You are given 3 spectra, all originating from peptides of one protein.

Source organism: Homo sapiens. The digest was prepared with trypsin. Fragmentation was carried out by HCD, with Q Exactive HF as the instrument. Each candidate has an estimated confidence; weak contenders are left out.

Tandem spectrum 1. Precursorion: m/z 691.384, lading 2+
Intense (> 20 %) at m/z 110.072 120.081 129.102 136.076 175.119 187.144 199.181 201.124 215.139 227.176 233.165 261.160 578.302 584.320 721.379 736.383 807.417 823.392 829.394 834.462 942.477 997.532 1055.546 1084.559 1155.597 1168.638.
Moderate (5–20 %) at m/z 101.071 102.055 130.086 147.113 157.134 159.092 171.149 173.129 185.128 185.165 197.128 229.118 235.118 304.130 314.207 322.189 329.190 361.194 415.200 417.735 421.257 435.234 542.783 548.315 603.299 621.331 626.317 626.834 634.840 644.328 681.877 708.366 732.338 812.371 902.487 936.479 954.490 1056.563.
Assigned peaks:
175.119 y1+ +R
322.189 y2+ +F
421.257 y3+ +V
584.320 y4+ +Y
721.379 y5+ +H
361.194 y5++
834.462 y6+ +I
417.735 y6++
997.532 y7+ +Y
1084.559 y8+ +S
542.783 y8++
1155.597 y9+ +A
578.302 y9++
634.840 y10++ +L
227.176 b2+ +LL
199.181 a2+
157.134 internal LA-CO
185.128 internal LA
110.072 Imm-H
120.081 Imm-F
136.076 Imm-Y
Suggested sequence: LLASYIHYVFR, 99%

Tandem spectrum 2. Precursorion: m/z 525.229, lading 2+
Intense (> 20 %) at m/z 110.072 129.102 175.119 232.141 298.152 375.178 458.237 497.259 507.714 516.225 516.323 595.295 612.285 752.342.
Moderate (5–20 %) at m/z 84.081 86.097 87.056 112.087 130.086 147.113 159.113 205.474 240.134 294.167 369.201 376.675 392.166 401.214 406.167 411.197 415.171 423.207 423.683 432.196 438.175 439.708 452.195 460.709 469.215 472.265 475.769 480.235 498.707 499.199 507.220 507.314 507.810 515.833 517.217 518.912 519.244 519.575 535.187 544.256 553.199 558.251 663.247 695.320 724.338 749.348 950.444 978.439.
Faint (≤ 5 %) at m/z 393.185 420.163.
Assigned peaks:
175.119 y1+ +R
232.141 y2+ +G
369.201 y3+ +H
497.259 y4+ +Q
612.285 y5+ +D
749.348 y6+ +H
375.178 y6++
432.196 y7++ +N
460.709 y8++ +G
438.175 b4+
553.199 b5+ +D
480.235 y4-NH3+
423.683 y7-NH3++
452.195 y8-NH3++
420.163 b4-H2O+
535.187 b5-H2O+
663.247 b6-H2O+
516.225 prec-H2O++
87.056 Imm-N
110.072 Imm-H
112.087 Imm-R-NH3
Suggested sequence: EGNHDQHGR, 99%

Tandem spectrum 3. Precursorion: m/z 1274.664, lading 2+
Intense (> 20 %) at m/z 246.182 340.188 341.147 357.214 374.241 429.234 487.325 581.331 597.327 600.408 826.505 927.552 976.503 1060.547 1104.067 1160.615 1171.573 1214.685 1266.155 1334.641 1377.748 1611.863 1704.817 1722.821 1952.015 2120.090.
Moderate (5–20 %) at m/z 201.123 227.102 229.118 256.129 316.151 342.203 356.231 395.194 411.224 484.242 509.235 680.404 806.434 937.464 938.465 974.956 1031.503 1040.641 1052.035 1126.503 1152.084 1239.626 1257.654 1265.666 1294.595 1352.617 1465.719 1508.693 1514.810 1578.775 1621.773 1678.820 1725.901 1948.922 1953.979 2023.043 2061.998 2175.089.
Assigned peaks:
246.182 y2+ +VK
374.241 y3+ +Q
487.325 y4+ +L
600.408 y5+ +L
826.505 y7+ +PE
927.552 y8+ +T
1040.641 y9+ +L
1214.685 y10+ +C[+71.0371]
1377.748 y11+ +Y
1514.810 y12+ +H
1611.863 y13+ +P
806.434 y13++
1725.901 y14+ +N
1952.015 y16+ +PE
976.503 y16++
2023.043 y17+ +A
2120.090 y18+ +P
1060.547 y18++
1104.067 y19++ +S
1160.615 y20++ +I
229.118 b2+ +ID
342.203 b3+ +I
429.234 b4+ +S
597.327 b6+ +PA
937.464 b9+ +PEN
1171.573 b11+ +PH
1334.641 b12+ +Y
1508.693 b13+ +C[+71.0371]
1621.773 b14+ +L
1722.821 b15+ +T
1948.922 b17+ +PE
974.956 b17++
2061.998 b18+ +L
1031.503 b18++
2175.089 b19+ +L
1152.084 b20++ +Q
356.231 y3-H2O+
357.214 y3-NH3+
1052.035 y18-NH3++
411.224 b4-H2O+
1704.817 b15-H2O+
201.123 a2+
1265.666 prec-H2O++
1266.155 prec-NH3++
227.102 internal PE
256.129 internal SPA
316.151 internal DIS
340.188 internal PEL
341.147 internal PEN
395.194 internal PAPE
509.235 internal PAPEN
581.331 internal PELLQ
680.404 internal PELLQV
938.465 b9+ M+1
Suggested sequence: IDISPAPENPHYC[+71.0371]LTPELLQVK, 90%

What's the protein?
Dedicator of cytokinesis protein 7 (DOCK7, Q96N67).